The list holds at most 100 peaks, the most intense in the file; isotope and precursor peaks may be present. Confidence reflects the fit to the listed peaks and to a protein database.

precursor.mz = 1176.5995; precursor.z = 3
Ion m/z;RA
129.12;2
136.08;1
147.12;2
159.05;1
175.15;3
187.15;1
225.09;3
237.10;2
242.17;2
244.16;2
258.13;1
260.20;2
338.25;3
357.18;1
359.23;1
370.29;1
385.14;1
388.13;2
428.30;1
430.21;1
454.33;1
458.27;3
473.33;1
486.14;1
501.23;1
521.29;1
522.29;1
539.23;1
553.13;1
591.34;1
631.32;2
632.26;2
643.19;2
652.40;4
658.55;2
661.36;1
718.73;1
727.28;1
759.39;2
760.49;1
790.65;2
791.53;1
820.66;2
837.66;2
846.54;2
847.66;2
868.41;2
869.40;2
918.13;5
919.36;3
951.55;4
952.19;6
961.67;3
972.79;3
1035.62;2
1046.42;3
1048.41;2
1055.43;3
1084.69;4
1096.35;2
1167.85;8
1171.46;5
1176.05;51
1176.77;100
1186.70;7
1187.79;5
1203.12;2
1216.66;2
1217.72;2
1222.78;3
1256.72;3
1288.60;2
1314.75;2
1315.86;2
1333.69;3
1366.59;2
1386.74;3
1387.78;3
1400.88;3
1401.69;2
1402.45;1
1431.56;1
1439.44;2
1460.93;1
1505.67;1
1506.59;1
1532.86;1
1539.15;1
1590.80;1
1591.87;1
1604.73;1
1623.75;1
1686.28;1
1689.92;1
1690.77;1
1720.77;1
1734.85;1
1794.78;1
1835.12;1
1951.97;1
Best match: SHLSNLPNYAAFQHIPFQAHGLPEVSVDSPVR
Certainty: 0.90
Alternatives: nothing close
Error: +0.6 ppm
Share of listed intensity explained: 13%
Bonds covered: 13 of 31
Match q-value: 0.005
Protein: USP6 N-terminal-like protein (Usp6nl, Q80XC3)
Position in protein: 747-778
Organism: Mus musculus
Measured neutral mass: 3526.777 Da
Peak labels: 918.13 = y(17)(2+) | 652.40 = b(6) | 1084.69 = y(10) | 225.09 = b(2) | 338.25 = b(3) | 1222.78 = b(22)(2+) | 175.15 = y(1) | 458.27 = y(4) | 1035.62 = y(28)(3+) | 869.40 = y(16)(2+) | 658.55 = b(12)(2+) | 847.66 = b(15)(2+) | 759.39 = y(7) | 846.54 = b(8)-NH3 | 136.08 = immonium Y | 521.29 = b(5)-H2O | 539.23 = b(5) | 1591.87 = y(15) isotope | 1590.80 = y(15) | 1835.12 = y(17)

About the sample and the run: The origin of the sample is Mus musculus. The sample: strain: TX1072 female embryonic stem cell line or derived clone; material: embryonic stem cell nuclear extract; extract: anti-FLAG immunoprecipitation, on-bead digest. Enzyme: trypsin. Instrument used: Orbitrap Fusion. Fragmentation used: HCD. Fragment tolerance: 0.5 m/z.